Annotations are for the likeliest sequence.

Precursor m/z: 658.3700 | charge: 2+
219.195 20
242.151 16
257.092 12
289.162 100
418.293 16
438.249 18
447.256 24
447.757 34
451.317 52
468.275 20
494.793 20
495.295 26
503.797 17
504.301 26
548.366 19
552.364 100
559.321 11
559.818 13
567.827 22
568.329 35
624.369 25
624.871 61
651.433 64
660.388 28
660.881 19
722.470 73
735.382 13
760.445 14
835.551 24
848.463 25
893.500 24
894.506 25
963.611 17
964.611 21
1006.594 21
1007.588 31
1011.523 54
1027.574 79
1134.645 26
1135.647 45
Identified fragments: y2 289.162; b1 468.275; y6 735.382; y7 848.463; b6 1027.574
Ranking: {"[+304.2054]-YLFLADNR": "probable"}
Chemical formula: C54[13C]7H94N15[15N]O16
Monoisotopic mass: 1314.7239 Da
Precursor mass error: +1.2 ppm
Matched intensity: 18%
Cleavages seen: 3 of 7
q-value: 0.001
Protein match: L domain-like protein (PTTT1_LOCUS44476, A0A8J9X7Q8)
Protein's organism: Phaeodactylum tricornutum

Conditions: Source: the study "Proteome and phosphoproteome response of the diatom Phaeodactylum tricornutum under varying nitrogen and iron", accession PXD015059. Sample from Phaeodactylum tricornutum. Proteins were cut into peptides with trypsin. Measured on LTQ Orbitrap Velos.